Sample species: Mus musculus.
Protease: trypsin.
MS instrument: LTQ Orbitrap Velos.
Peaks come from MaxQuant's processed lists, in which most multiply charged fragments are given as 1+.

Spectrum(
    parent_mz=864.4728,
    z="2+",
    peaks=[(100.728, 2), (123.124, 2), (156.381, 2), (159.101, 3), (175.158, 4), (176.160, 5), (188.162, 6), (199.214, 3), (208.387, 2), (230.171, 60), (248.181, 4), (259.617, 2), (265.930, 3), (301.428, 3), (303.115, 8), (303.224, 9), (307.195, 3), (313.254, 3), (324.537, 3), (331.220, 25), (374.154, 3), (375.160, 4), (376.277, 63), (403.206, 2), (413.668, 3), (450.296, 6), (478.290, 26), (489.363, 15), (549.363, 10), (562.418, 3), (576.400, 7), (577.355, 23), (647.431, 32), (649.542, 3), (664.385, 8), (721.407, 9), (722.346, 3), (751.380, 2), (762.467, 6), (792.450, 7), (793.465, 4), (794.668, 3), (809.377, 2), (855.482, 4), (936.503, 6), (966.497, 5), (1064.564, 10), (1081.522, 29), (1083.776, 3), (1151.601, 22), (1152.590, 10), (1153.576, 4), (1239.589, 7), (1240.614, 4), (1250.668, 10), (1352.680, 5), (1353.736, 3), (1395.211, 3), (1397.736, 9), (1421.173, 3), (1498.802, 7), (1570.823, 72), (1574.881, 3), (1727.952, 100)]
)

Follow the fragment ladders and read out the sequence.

With a charge of 2+, the precursor at m/z 864.4728 amounts to 1726.931 Da as a neutral molecule.

y ions, from the C-terminus, starting at water plus a proton (19.018):
y1 376.277: +357.259 = K(+229.16)
y2 489.363: +113.086 = L/I
y3 576.400: +87.037 = S
y4 647.431: +71.031 = A
y5 762.467: +115.036 = D
y6 936.503: +174.036 = C(+71.04)
y(n) 1064.564: +128.061 = perhaps Q, or A + G (order unknown)
y(n) 1151.601: +87.037 = S
y(n) 1250.668: +99.067 = V
y(n) 1397.736: +147.068 = F
MH+ minus the last y ion: 330.20 = T with the terminal +229.16

b ladder, read from the N-terminal end, beginning with a proton (1.007):
b1 331.220: +330.213 = T with the terminal +229.16
b2 478.290: +147.070 = F
b3 577.355: +99.065 = V
b4 664.385: +87.030 = S
b5 721.407: +57.022 = G
b6 792.450: +71.043 = A
b7 966.497: +174.047 = C(+71.04)
b8 1081.522: +115.025 = D
b10 1239.589: +158.067 = perhaps A + S, or G + T (order unknown)
b11 1352.680: +113.091 = L/I
From the last b ion to the whole peptide (MH+ - H2O): 357.25 = K(+229.16)

The spectrum matches [TMT6plex]-TFVSGAC[Propionamide]DASIK[TMT6plex], whose calculated mass is 1726.933 Da. Caveat: nothing in these steps tells L from I.

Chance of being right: 99%
Annotation:
ion	m/z
cleaved tag	230.17
internal-GAC[Propionamide]	303.12
a1	303.22
b1	331.22
y1	376.28
a2	450.30
b2	478.29
y2	489.36
a3	549.36
y3	576.40
b3	577.36
y4	647.43
b4	664.39
b5	721.41
y5	762.47
b6	792.45
precursor-H2O 2+	855.48
y6	936.50
b7	966.50
y8	1064.56
b8	1081.52
y9	1151.60
b10	1239.59
y10	1250.67
b11	1352.68
y11	1397.74
precursor	1727.95